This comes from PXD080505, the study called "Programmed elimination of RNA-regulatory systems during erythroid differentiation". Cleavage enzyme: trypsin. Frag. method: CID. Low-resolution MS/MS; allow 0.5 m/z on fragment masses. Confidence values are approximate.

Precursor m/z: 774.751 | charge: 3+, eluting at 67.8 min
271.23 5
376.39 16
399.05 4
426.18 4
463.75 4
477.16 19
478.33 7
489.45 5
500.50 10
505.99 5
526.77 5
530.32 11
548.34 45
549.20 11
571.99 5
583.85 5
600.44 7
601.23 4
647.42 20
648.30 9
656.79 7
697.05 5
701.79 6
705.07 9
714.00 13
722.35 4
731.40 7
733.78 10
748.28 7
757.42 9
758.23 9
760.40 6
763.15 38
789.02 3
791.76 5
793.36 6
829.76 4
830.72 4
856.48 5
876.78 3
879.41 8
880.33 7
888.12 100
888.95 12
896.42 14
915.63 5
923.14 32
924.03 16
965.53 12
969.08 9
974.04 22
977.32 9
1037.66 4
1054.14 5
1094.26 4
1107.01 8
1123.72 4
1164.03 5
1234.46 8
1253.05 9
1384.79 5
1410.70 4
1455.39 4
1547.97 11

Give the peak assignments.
[(376.39, "y1"), (477.16, "y2"), (478.33, "y2 M+1"), (505.99, "b10^2"), (526.77, "y7^2"), (530.32, "y3-18"), (548.34, "y3"), (549.20, "y3 M+1"), (600.44, "y8^2"), (647.42, "y4"), (648.30, "y4 M+1"), (656.79, "y9^2"), (705.07, "y10-18^2"), (714.00, "y10^2"), (722.35, "b7-18"), (757.42, "y5-18"), (763.15, "y11^2"), (888.12, "b16^2"), (896.42, "b9"), (923.14, "b17^2"), (974.04, "b18^2"), (1123.72, "b11"), (1384.79, "b13"), (1547.97, "b14")]

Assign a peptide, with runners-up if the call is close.
LGVNNNQGVNIFNYQVATK(+229.16)
P(correct): 0.99
Alternatives: none

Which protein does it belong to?
Rabankyrin-5 (ANKFY1, Q9P2R3, Homo sapiens), residues 1070 to 1088; the same sequence is also encoded elsewhere (other genes: 1).

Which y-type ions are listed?
y1, y2, y3, y4, y7, y8, y9, y10 and y11.

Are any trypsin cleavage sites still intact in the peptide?
No site was missed.

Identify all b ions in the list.
b9, b10, b11, b13, b14, b16, b17 and b18.